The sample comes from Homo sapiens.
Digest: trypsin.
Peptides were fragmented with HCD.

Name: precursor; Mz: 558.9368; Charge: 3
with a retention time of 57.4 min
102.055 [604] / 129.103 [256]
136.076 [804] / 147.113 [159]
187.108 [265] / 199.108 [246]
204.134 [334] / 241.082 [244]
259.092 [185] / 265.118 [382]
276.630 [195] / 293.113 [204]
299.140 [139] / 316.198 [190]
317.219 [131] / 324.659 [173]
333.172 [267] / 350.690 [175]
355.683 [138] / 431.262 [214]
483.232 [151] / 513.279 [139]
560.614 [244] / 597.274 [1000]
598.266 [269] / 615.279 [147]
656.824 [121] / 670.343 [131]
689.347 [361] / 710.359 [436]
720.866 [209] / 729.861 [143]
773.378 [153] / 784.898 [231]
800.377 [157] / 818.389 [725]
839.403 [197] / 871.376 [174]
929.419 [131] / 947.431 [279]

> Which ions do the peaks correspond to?
147.113 = y1+ +K; 204.134 = y2+ +G; 317.219 = y3+ +L; 431.262 = y4+ +N; 689.347 = y6+ +EE; 818.389 = y7+ +E; 947.431 = y8+ +E; 729.861 = y12++; 773.378 = y13++ +S; 615.279 = b5+; 129.103 = y1-H2O+; 187.108 = y2-NH3+; 800.377 = y7-H2O+; 929.419 = y8-H2O+; 656.824 = y11-H2O++; 483.232 = b4-H2O+; 597.274 = b5-H2O+; 299.140 = b5-H2O++; 710.359 = b6-H2O+; 355.683 = b6-H2O++; 839.403 = b7-H2O+; 102.055 = a1+; 241.082 = int EE-H2O; 259.092 = int EE; 513.279 = int RNLE

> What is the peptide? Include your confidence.
ESQRNLEEEENLGK
Conf.: almost certain

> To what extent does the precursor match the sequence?
The m/z should be 558.9358 in theory, so the error is +1.7 ppm.